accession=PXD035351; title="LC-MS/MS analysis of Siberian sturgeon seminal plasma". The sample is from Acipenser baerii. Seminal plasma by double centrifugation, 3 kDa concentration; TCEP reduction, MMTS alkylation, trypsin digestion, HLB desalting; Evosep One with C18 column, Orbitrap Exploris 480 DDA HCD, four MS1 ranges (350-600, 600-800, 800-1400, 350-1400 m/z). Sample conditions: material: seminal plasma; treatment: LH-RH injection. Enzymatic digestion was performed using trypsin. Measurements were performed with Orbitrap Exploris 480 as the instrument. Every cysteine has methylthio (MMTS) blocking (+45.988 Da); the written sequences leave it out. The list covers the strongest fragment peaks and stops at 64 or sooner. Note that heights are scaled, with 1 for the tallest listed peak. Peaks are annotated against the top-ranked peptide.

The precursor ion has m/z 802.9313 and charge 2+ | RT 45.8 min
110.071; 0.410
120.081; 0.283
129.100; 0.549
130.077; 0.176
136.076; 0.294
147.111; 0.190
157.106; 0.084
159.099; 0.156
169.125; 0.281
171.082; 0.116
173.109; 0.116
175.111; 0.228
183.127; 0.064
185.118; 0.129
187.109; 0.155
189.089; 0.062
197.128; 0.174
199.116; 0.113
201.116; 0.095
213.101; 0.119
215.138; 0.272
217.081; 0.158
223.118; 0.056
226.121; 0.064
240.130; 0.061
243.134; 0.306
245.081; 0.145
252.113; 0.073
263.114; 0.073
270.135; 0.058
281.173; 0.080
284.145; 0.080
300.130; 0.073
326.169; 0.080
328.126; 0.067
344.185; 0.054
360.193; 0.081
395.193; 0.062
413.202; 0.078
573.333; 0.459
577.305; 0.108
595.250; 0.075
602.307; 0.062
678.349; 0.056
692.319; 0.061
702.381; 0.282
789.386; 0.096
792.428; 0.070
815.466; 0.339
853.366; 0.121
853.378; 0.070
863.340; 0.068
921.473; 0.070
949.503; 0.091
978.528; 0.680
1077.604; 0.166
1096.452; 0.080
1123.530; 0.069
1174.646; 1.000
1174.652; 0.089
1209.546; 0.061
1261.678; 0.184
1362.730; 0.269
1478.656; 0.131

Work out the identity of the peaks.
Y immonium = 136.076, int. TS = 189.089, int. PV = 197.128, a2 = 215.138, b2 = 243.134, b3-H2O = 326.169, b3 = 344.185, int. PVY = 360.193, b4-H2O = 413.202, y5 = 573.333, y6 = 702.381, y7 = 815.466, y8 = 978.528, y9 = 1077.604, y10 = 1174.646, y11 = 1261.678, y12 = 1362.730

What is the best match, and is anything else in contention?
LETSPVYLEPSTLR - almost certain, 99%